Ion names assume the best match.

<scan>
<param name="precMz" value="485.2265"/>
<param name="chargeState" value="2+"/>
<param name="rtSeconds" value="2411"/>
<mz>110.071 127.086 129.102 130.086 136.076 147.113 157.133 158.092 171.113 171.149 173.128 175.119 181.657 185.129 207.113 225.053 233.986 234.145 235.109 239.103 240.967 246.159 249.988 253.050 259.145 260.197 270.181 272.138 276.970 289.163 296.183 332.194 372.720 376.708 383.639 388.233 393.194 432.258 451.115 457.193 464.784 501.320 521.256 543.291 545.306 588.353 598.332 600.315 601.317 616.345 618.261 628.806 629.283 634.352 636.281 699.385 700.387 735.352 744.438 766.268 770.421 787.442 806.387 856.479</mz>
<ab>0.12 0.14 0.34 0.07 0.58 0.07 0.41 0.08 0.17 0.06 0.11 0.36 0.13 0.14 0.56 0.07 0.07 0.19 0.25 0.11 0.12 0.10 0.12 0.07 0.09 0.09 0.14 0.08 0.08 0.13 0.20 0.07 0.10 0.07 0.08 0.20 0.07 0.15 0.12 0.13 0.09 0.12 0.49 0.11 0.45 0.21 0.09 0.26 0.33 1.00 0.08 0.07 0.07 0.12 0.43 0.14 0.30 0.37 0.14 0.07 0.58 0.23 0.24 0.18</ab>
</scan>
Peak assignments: 136.08 Imm-Y; 158.09 y1-NH3; 175.12 y1; 207.11 a2; 235.11 b2; 521.26 y5; 636.28 y6; 735.35 y7; 806.39 y8
Interpretation: YAVDGTMGR
Confidence: 99%
Lower-ranked matches: none close
Mass error: -0.1 ppm | Share of listed intensity explained: 27% | Cleavages seen: 5 of 8 | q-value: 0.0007 | Residues the ladder does not order: G5-G8
Likely co-fragmented peptide: IGVVGPNGAGK (2+), giving 147.11 y1; 171.11 b2; 270.18 b3; 332.19 y4; 543.29 y6; 600.32 y7; 699.39 y8

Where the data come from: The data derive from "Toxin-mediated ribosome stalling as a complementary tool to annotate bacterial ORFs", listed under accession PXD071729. Derived from Mycobacterium tuberculosis H37Rv. For digestion, trypsin was used. Instrument | Orbitrap Eclipse.